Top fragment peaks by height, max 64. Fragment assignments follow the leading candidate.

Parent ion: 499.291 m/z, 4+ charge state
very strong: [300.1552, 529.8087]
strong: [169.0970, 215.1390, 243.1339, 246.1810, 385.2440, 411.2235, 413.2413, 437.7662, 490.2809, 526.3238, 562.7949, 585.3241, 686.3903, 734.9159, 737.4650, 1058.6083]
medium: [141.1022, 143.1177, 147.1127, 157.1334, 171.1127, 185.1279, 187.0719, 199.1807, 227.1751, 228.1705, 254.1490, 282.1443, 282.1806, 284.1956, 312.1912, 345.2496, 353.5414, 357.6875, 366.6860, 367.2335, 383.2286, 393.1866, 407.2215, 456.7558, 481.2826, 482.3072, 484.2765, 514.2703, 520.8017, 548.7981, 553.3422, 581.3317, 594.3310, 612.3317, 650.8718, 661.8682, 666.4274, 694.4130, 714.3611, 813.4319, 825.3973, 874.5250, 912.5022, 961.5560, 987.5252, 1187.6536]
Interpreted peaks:
* 529.8087 = y10++
* 300.1552 = b3
* 413.2413 = b4
* 385.2440 = a4
* 215.1390 = a2
* 243.1339 = b2
* 734.9159 = y14++
* 490.2809 = y14+++
* 1058.6083 = y10
* 585.3241 = y11-H2O++
* 169.0970 = int PA
* 526.3238 = b5
* 411.2235 = int PALE
* 246.1810 = y2
* 686.3903 = y13++
* 737.4650 = y7
* 437.7662 = y8++
* 650.8718 = y12++
* 282.1806 = int IPA
* 694.4130 = b7
* 141.1022 = int PA-CO
* 666.4274 = y6
* 147.1127 = y1
* 553.3422 = y5
* 143.1177 = int GI-CO
* 594.3310 = y11++
* 481.2826 = y9++
* 482.3072 = y4
* 345.2496 = y3
* 284.1956 = int GII
* 874.5250 = y8
* 961.5560 = y9
* 520.8017 = y10-H2O++
* 187.0719 = int EG
* 157.1334 = int AL-CO
* 227.1751 = int II
* 185.1279 = int AL
* 171.1127 = int GI
* 1187.6536 = y11
* 353.5414 = y10+++
* 393.1866 = int PSHA
* 282.1443 = b3-H2O
* 199.1807 = int II-CO
* 228.1705 = y2-H2O
Peptide matches:
  LEGIIPALEPSHALAHVVK [99%]
PTMs: none; Elemental formula: C92H152N24O25; Theoretical neutral mass: 1993.1360 Da; Residues whose order the peaks leave open: L1-E2

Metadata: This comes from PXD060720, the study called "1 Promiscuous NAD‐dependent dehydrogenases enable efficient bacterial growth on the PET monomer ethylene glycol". Biological source: Paracoccus denitrificans SD1. Sample details: material: cells. Enzymatic digestion was performed using trypsin. Run on Orbitrap Exploris 480, fragmented with HCD.